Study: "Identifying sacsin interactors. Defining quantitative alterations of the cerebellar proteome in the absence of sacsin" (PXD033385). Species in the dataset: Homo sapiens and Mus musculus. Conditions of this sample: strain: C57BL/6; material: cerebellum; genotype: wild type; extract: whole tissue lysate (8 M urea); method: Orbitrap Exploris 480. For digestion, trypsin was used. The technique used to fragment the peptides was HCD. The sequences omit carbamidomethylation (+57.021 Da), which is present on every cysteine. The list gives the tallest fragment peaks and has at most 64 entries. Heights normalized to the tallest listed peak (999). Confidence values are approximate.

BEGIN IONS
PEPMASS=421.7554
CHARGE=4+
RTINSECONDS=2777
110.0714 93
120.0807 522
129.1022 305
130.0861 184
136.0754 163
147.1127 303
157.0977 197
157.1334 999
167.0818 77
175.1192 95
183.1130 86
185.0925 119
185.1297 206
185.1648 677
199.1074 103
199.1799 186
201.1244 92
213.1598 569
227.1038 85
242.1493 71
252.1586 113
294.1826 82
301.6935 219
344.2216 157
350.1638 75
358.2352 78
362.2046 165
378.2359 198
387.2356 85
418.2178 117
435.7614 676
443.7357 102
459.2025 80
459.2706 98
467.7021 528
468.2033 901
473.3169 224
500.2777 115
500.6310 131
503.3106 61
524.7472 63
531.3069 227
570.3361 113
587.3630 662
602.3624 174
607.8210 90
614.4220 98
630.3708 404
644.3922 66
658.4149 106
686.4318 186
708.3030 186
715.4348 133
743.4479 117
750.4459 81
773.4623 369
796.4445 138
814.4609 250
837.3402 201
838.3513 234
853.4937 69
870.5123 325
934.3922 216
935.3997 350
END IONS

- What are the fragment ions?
  147.1127 y1+ +K
473.3169 y4+ +GIR
587.3630 y5+ +N
294.1826 y5++
686.4318 y6+ +V
773.4623 y7+ +S
387.2356 y7++
870.5123 y8+ +P
435.7614 y8++
750.4459 y13++
500.6310 y13+++
185.1297 b2+ +AL
129.1022 y1-H2O+
130.0861 y1-NH3+
570.3361 y5-NH3+
853.4937 y8-NH3+
157.1334 a2+
418.2178 int FNR
531.3069 int LFNR
120.0807 imm. F

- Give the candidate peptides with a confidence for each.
  ALFNRLVPSVNGIRK
Match probability: 0.99
Close rivals: nothing close

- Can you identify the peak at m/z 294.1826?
  Identity of m/z 294.1826: y5++ - the last 5 residues (NGIRK), charge 2+.

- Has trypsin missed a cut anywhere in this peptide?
  Number missed: 2, directly after R5 and R14.

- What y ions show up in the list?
  y1, y4, y5, y6, y7, y8 and y13.

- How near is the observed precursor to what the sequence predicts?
  The error is -1.1 ppm, given a calculated m/z of 421.7559.